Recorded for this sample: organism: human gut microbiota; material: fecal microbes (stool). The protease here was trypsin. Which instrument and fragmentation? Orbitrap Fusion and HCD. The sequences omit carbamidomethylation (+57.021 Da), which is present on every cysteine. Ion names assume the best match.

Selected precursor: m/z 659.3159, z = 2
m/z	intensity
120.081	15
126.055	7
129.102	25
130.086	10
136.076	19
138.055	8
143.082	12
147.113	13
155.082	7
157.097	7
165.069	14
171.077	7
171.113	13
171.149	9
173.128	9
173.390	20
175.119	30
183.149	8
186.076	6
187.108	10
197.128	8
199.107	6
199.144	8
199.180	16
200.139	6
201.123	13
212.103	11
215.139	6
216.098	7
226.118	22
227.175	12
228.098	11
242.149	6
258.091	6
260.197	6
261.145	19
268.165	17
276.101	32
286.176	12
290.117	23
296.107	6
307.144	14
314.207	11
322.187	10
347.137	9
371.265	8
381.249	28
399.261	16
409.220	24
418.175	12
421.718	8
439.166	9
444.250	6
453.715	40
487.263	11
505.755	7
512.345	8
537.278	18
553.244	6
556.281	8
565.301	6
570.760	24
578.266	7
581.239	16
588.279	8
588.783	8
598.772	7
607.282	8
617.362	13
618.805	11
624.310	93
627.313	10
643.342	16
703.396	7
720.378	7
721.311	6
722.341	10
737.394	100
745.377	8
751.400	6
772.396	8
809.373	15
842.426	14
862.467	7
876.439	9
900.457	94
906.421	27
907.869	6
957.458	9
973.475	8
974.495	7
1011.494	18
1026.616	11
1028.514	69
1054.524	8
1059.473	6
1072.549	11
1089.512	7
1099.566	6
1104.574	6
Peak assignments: 175.119 = y1, 322.187 = y2, 409.220 = y3, 537.278 = y4, 624.310 = y5, 737.394 = y6, 900.457 = y7, 1028.514 = y8, 588.279 = y9²⁺, 143.082 = b2, 290.117 = b3, 418.175 = b4, 581.239 = b5, 607.282 = y5-NH3, 1011.494 = y8-NH3, 505.755 = y8-H2O²⁺, 556.281 = y9-CH4SO²⁺, 226.118 = b3-CH4SO, 553.244 = a5, 627.313 = precursor-CH4SO²⁺, 347.137 = AM(ox)Q internal, 439.166 = M(ox)QY internal, 120.081 = F immonium, 136.076 = Y immonium, 588.783 = y9²⁺ M+1
Best candidate: AAM(ox)QYLSQSFR
Conf.: very high
Alternatives: n/a
Mods: oxidation on M3 | Theoretical neutral mass: 1316.6183 Da | Precursor mass error: -0.8 ppm | Share of listed intensity explained: 44% | Cleavages seen: 9 of 10 | Order taken from the database: none